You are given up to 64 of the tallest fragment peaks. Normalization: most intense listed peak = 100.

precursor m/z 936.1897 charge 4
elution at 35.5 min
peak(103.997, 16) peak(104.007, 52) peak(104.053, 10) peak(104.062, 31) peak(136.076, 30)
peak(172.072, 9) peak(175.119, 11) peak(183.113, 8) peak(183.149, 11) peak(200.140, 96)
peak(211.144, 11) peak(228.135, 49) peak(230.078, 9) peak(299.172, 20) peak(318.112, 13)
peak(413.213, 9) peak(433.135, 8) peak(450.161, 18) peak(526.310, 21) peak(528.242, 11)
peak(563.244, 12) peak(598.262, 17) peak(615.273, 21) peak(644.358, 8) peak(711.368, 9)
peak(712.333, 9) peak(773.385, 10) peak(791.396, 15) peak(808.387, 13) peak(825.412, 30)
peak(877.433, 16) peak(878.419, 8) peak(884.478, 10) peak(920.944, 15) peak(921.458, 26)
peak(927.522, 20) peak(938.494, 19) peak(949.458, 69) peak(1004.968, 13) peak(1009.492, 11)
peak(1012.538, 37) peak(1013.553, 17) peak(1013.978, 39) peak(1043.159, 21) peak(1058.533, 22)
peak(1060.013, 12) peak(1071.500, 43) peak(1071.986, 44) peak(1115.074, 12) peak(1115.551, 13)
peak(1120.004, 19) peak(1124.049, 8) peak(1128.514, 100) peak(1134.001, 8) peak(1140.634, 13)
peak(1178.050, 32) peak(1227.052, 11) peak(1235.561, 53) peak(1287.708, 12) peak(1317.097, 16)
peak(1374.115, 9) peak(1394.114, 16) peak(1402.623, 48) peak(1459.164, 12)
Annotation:
m/z 175.119: y1
m/z 526.310: y4
m/z 884.478: y7
m/z 1012.538: y9
m/z 1140.634: y10
m/z 1287.708: y11
m/z 644.358: y11(2+)
m/z 877.433: y15(2+)
m/z 920.944: y16(2+)
m/z 949.458: y17(2+)
m/z 1013.978: y18(2+)
m/z 1071.500: y19(2+)
m/z 1128.514: y20(2+)
m/z 1178.050: y21(2+)
m/z 1235.561: y22(2+)
m/z 1317.097: y23(2+)
m/z 1374.115: y24(2+)
m/z 1402.623: y25(2+)
m/z 1459.164: y26(2+)
m/z 1043.159: y28(3+)
m/z 228.135: b2
m/z 299.172: b3
m/z 413.213: b4
m/z 528.242: b5
m/z 615.273: b6
m/z 712.333: b7
m/z 825.412: b8
m/z 938.494: b9
m/z 1394.114: b26(2+)
m/z 1004.968: y18-H2O(2+)
m/z 1120.004: y20-NH3(2+)
m/z 1227.052: y22-NH3(2+)
m/z 808.387: b8-NH3
m/z 200.140: a2
m/z 172.072: int. GN
m/z 183.149: int. PI-CO
m/z 211.144: int. PI
m/z 230.078: int. ND
m/z 450.161: int. GNYD
m/z 104.053: M immonium
m/z 136.076: Y immonium
Ranked matches:
#1 NIANDSPIIGNYDVNDEGSGDMYFKGANMIHTLR - 99%
PTMs: none
Elemental formula: C160H245N45O55S2
Theoretical neutral mass: 3740.7199 Da
Error: +2.6 ppm
Backbone bonds with an ion: 25 of 33
Source protein: Peptidase M1 membrane alanine aminopeptidase (Celly_2536, F0RIK9)
Protein positions: 383-416
Species: Cellulophaga lytica
Neutral mass: 3740.730 Da

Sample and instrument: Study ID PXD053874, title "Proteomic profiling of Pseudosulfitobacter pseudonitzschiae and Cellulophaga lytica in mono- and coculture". Species in the dataset: Cellulophaga lytica and Pseudosulfitobacter pseudonitzschiae. Conditions of this sample: material: cells from agar colonies; medium: RMAR agar (1.2% agar). Cleavage enzyme: trypsin. Instrument: Orbitrap Exploris 480 (fragmentation by HCD).